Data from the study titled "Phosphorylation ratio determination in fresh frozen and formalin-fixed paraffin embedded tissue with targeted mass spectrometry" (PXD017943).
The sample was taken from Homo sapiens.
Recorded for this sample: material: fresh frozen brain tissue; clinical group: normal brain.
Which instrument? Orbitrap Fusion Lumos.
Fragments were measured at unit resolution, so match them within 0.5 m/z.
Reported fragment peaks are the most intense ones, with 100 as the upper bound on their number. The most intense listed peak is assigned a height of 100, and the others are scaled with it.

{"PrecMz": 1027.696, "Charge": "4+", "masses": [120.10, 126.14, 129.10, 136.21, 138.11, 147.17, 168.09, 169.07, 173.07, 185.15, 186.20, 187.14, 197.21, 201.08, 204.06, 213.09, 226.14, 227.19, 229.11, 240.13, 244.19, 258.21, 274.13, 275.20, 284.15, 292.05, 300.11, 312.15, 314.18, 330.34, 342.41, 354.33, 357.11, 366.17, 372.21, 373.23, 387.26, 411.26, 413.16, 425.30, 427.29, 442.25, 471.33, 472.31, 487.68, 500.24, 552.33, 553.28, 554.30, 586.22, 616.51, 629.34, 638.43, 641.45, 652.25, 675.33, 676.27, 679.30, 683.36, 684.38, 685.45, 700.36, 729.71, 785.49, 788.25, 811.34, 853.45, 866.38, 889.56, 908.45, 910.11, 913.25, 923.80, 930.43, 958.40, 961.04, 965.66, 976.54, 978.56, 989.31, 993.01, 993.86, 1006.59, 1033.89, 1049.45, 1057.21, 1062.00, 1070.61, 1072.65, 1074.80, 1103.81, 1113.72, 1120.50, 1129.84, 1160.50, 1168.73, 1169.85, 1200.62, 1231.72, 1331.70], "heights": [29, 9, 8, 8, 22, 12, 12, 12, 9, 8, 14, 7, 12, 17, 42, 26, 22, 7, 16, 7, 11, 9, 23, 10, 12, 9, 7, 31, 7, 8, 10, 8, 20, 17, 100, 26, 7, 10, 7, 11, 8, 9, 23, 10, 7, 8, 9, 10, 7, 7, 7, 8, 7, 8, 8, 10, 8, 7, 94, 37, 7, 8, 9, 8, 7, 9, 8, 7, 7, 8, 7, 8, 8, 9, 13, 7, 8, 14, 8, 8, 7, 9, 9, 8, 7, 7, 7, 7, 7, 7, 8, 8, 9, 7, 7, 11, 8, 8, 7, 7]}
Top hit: VEQPVPDHSELVEDS(+79.97)S(+79.97)PDSEPVDLFSDDSIPDVPQK, low; or VEQPVPDHSELVEDSS(+79.97)PDS(+79.97)EPVDLFSDDSIPDVPQK, very low; or VEQPVPDHSELVEDS(+79.97)SPDS(+79.97)EPVDLFSDDSIPDVPQK, very low; or VEQPVPDHS(+79.97)ELVEDSS(+79.97)PDSEPVDLFSDDSIPDVPQK, very low
Too few site-determining ions to place the modification firmly.
Taxon: Homo sapiens
Annotation, assuming the first: y1 at 147.17; y2 at 275.20; y2 2+ at 138.11; y3 at 372.21; y4 at 471.33; y5 at 586.22; y6 at 683.36; y6 2+ at 342.41; y8 2+ at 442.25; y11 at 1200.62; b2 at 229.11; b3 at 357.11; b5 at 553.28; b11 at 1231.72; y1-H2O at 129.10; a2 at 201.08; b21-H3PO4 2+ or b20 2+ at 1168.73; imm(F) at 120.10; y3 iso1 at 373.23; y6 iso1 at 684.38